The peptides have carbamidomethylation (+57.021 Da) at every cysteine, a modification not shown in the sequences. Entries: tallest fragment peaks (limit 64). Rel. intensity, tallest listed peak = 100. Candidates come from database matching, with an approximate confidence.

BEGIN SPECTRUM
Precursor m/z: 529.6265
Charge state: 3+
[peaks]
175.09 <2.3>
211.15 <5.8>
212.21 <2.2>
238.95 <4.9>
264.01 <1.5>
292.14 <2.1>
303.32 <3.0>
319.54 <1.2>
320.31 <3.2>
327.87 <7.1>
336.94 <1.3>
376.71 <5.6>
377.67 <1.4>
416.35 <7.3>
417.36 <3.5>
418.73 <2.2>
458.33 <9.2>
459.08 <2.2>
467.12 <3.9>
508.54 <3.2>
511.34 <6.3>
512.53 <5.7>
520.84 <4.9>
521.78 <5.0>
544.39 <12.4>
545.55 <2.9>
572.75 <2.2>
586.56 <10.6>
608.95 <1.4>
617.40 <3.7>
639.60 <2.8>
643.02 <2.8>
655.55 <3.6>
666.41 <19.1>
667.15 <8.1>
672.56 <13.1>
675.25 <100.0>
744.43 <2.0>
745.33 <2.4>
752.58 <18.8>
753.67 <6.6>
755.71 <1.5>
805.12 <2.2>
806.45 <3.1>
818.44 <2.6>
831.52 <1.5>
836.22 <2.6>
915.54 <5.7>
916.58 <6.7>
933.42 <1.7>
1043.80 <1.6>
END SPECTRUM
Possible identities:
#1 [+26.0157]-VIDRELYQQLQR (confidence 0.55)
Fragment assignments: y10²⁺ (675.25) | b6 (752.58) | y5 (672.56) | y4 (544.39) | b9²⁺ (586.56) | b7²⁺ (458.33) | y3 (416.35) | b6 isotope (753.67) | a2 (211.15) | b7 (915.54) | b6²⁺ (376.71) | y9²⁺ (617.40) | b5²⁺ (320.31) | y2 (303.32) | y4 isotope (545.55) | b5 (639.60) | b10²⁺ (643.02) | y1 (175.09)

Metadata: Sampled organism(s): Homo sapiens. Sample details: strain: MCF-7; material: cells; extract: immunoprecipitate, in-gel trypsin digest. Protease for the digest: trypsin. Fragment masses are of low resolution, good to about 0.5 m/z.